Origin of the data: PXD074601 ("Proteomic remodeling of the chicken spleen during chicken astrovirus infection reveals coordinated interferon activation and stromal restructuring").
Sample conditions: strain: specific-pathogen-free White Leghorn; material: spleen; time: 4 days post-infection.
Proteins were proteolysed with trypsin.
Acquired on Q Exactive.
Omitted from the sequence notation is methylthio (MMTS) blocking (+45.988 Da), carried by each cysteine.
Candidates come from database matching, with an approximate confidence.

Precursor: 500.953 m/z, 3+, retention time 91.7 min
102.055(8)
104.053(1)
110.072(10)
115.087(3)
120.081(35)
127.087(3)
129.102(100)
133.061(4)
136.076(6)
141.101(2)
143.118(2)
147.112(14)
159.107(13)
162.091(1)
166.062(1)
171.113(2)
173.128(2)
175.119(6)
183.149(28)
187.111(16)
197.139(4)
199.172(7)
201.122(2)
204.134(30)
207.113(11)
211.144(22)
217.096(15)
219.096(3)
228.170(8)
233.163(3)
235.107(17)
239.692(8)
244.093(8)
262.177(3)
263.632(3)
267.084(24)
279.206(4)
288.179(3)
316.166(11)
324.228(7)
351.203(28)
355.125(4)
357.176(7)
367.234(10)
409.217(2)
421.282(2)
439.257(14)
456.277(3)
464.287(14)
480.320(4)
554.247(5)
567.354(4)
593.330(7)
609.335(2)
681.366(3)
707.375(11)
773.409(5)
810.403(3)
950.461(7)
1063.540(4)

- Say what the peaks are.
  y1 147.112, y2 204.134, y3 351.203, y4 464.287, y5 593.330, y6 707.375, y8 950.461, y9 1063.540, b2 228.170, y1-H2O 129.102, y2-NH3 187.111, y7-H2O++ 409.217, b2-NH3 211.144, b4-NH3 421.282, int. PLL 324.228, int. LDQ 357.176, int. PLLD 439.257, imm E 102.055, imm F 120.081

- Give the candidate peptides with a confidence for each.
  VKPLLDQNELFGK
ID confidence: firm

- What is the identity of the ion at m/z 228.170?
  m/z 228.170 is assigned as b2, that is, the first 2 residues (VK), charge 1+.

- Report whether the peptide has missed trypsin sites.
  No missed sites.

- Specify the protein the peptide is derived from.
  Splicing factor 3a subunit 3 (SF3A3, Q5F387), residues 200 to 212.